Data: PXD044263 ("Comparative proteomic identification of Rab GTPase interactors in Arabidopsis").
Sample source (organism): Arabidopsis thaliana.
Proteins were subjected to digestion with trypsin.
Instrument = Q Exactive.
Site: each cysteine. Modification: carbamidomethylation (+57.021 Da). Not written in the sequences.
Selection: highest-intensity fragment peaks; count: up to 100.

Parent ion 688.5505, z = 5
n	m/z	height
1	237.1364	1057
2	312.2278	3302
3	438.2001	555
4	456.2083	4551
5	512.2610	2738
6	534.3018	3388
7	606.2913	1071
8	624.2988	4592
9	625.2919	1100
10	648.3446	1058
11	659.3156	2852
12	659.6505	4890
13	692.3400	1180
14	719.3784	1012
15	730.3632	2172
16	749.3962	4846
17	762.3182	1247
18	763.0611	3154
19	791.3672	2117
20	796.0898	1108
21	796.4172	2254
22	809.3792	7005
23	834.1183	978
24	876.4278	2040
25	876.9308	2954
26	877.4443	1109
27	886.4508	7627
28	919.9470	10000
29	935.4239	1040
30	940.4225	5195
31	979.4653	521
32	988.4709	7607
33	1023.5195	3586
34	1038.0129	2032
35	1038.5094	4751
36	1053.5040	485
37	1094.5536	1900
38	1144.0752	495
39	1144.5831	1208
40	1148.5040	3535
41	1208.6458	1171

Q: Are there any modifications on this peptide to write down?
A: No modification to report.

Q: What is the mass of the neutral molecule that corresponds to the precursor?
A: 3437.716 Da = 5 × (m/z − 1.00728).

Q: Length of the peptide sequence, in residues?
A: Number of residues: 33.

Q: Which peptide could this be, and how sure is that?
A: APEGTPAAGGMLVVIVHSAEDVEGKHHTNPYVR
Confidence: high

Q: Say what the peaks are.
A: {"internal VH": 237.1364, "internal LVV": 312.2278, "b5-18": 438.2001, "b5": 456.2083, "y8^2": 512.2610, "y4": 534.3018, "b7-18": 606.2913, "b7": 624.2988, "y5": 648.3446, "y17^3": 659.3156, "y17^3 isotope": 659.6505, "y18^3": 692.3400, "y6": 749.3962, "y20^3": 763.0611, "b10-18": 791.3672, "y21^3": 796.0898, "y21^3 isotope": 796.4172, "b10": 809.3792, "y15^2": 876.4278, "y15^2 isotope": 876.9308, "y23^3": 877.4443, "y7": 886.4508, "y16^2": 919.9470, "b11": 940.4225, "y17-18^2": 979.4653, "y17^2": 988.4709, "y8": 1023.5195, "y18^2": 1038.0129, "y18^2 isotope": 1038.5094, "b12": 1053.5040, "y19^2": 1094.5536, "y20^2": 1144.0752, "b24^2": 1144.5831, "y10": 1208.6458}

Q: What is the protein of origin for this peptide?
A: Synaptotagmin-1 (SYT1, Q9SKR2), residues 411 to 443 (shared; other genes: 3).